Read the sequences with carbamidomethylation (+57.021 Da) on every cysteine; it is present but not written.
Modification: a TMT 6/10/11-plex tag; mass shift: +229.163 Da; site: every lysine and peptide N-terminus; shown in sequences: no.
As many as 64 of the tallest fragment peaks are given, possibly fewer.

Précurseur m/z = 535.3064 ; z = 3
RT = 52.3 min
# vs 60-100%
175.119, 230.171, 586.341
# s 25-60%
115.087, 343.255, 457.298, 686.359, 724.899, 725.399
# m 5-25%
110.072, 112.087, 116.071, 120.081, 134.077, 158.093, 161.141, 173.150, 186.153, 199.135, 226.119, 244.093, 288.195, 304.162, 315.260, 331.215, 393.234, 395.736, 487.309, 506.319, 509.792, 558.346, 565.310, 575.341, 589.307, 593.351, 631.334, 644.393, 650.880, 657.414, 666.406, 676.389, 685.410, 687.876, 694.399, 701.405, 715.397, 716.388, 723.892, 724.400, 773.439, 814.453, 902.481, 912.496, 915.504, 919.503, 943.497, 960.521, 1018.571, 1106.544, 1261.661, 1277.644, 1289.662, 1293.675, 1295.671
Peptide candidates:
* LNEVEEKER | 0.99
Modifications: only the fixed ones
Theoretical neutral mass: 1602.8983 Da
Error: -0.6 ppm
Cleavages seen: 8 of 8
Organism: Drosophila melanogaster
Residues the ladder does not order: none
Fragment assignments: imm. R-NH3 = 112.087, y1-NH3 = 158.093, y1 = 175.119, intact tag = 230.171, internal-NE = 244.093, y2 = 304.162, a1 = 315.260, y3++ = 331.215, b1 = 343.255, y4++ = 395.736, b2 = 457.298, internal-EK = 487.309, y6++ = 509.792, a3 = 558.346, y7-H2O++ = 565.310, b3 = 586.341, y8++ = 631.334, y3-NH3 = 644.393, b7++ = 650.880, a4 = 657.414, b4 = 685.410, b8++ = 715.397, y4-NH3 = 773.439, b5 = 814.453, y5-NH3 = 902.481, a6 = 915.504, y5 = 919.503, b6 = 943.497, y6 = 1018.571, y8 = 1261.661

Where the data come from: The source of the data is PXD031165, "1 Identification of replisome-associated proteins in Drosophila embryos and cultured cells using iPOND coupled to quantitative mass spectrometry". Species sampled: Drosophila melanogaster. The sample: extract: iPOND streptavidin pull-down of EdU-labelled nascent chromatin; multiplexed conditions: EdU pulse and thymidine chase replicates. Enzyme used for proteolysis: trypsin. Fragmentation method: HCD.